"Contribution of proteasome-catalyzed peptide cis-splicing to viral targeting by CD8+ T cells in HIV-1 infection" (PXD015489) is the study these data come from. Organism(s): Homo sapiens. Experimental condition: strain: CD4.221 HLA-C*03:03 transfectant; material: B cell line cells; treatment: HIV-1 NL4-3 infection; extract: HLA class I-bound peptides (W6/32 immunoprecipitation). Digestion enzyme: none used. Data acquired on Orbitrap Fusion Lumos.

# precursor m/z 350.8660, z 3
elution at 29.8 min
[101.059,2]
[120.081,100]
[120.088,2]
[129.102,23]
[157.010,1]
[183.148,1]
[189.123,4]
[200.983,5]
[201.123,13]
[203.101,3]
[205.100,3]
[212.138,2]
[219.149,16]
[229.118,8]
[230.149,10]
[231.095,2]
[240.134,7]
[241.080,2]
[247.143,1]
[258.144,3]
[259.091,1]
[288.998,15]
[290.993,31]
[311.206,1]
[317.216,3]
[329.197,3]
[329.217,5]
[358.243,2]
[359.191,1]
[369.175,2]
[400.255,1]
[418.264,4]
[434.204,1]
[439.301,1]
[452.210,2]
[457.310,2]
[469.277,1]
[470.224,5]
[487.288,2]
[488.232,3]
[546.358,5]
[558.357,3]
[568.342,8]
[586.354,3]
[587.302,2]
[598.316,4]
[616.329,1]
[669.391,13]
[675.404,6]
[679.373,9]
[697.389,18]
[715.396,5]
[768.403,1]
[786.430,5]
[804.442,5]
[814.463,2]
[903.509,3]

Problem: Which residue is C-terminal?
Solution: Alanine (A)

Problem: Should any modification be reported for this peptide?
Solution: No, none.

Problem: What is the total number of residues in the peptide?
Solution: 9 residues in total.

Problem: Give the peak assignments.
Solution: 189.123 [y2 +VA] | 317.216 [y3 +K] | 418.264 [y4 +T] | 546.358 [y5 +K] | 675.404 [y6 +E] | 804.442 [y7 +E] | 903.509 [y8 +V] | 247.143 [b2 +FV] | 400.255 [y4-18] | 201.123 [y4-17^2] | 329.197 [y6-18^2] | 786.430 [y7-18] | 219.149 [a2] | 212.138 [int(KT-18)] | 229.118 [int(VE)] | 230.149 [int(KT)] | 231.095 [int(EE-28)] | 240.134 [int(EK-18)] | 241.080 [int(EE-18)] | 258.144 [int(EK)] | 259.091 [int(EE)] | 311.206 [int(TKV-18)] | 329.217 [int(TKV)] | 358.243 [int(KTK)] | 359.191 [int(EKT)] | 457.310 [int(KTKV)] | 487.288 [int(EKTK)] | 488.232 [int(EEKT)] | 120.081 [F immonium]

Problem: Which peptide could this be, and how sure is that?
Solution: FVEEKTKVA
Assignment confidence: 99%
Competing matches: nothing close

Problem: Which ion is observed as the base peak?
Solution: The signal at m/z 120.081 is annotated F immonium: the immonium ion of phenylalanine.

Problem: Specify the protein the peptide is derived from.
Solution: SUMO-activating enzyme subunit 1 (SAE1, Q9UBE0), residues 174 to 182.

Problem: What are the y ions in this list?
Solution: y2, y3, y4, y5, y6, y7 and y8.

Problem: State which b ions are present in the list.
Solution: b2.